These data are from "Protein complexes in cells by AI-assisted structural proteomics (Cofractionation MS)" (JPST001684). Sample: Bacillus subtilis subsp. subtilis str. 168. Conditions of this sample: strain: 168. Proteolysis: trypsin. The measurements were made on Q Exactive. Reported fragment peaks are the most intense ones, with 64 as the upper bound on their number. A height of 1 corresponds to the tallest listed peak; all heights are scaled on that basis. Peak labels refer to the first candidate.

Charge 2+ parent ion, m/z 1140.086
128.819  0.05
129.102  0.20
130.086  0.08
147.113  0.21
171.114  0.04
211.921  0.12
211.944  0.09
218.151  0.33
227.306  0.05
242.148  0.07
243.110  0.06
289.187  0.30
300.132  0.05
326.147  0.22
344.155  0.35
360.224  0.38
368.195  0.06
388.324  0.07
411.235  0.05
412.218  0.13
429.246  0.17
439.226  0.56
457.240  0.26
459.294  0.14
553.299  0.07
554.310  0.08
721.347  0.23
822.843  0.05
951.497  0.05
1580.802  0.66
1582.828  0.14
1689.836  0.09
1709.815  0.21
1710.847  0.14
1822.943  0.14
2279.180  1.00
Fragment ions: 439.226 = b5-H2O; 360.224 = y4; 344.155 = b4; 218.151 = y2; 289.187 = y3; 457.240 = b5; 721.347 = b7; 326.147 = b4-H2O; 147.113 = y1; 129.102 = y1-H2O; 429.246 = a5; 459.294 = y5; 1822.943 = y19; 1689.836 = b18; 130.086 = y1-NH3; 242.148 = internal-GLA; 553.299 = b6-NH3; 243.110 = b3; 171.114 = internal-GI
ID: AGNTIIEPTSGNTGIGLAMVAAAK with a sodium ion in place of a proton (+21.982 Da) (unlocalised)
P(correct): 0.40
Alternatives: none
Observed mass: 2278.157 Da